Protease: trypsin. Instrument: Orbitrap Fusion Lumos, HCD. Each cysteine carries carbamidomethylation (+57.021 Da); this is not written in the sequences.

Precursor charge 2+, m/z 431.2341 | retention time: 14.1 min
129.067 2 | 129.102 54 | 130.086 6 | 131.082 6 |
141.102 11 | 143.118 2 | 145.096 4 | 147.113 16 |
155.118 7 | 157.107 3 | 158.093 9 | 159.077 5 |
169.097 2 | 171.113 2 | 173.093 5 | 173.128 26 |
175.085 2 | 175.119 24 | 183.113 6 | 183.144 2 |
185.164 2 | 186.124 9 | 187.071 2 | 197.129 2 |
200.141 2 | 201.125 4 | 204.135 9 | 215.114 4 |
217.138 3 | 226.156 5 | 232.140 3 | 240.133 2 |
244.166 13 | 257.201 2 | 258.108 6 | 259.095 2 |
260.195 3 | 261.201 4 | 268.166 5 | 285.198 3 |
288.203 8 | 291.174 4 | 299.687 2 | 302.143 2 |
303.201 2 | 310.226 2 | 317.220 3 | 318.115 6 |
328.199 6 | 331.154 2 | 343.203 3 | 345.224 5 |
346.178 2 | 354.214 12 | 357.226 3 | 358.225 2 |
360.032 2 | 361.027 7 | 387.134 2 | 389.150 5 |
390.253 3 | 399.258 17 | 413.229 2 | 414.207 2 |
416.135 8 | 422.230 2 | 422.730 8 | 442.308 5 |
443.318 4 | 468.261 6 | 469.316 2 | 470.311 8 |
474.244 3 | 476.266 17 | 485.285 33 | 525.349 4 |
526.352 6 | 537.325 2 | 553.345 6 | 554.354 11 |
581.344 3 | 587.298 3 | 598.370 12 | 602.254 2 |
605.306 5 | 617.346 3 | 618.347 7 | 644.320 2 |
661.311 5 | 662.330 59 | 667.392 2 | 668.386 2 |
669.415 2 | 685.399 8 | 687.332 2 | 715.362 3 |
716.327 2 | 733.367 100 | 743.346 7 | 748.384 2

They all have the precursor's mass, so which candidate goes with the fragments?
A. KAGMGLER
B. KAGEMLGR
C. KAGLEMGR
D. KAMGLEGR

The answer is B.

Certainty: firm, 99%
Peak annotations: 157.107 [y1-H2O]; 158.093 [y1-NH3]; 175.119 [y1]; 183.113 [b2-NH3]; 200.141 [b2]; 215.114 [y2-NH3]; 232.140 [y2]; 240.133 [b3-NH3]; 258.108 [AGE internal]; 318.115 [GEM internal]; 328.199 [y3-NH3]; 345.224 [y3]; 389.150 [AGEM internal]; 422.230 [precursor-H2O++]; 476.266 [y4]; 587.298 [y5-H2O]; 605.306 [y5]; 644.320 [y6-H2O]; 662.330 [y6]; 715.362 [y7-H2O]; 733.367 [y7]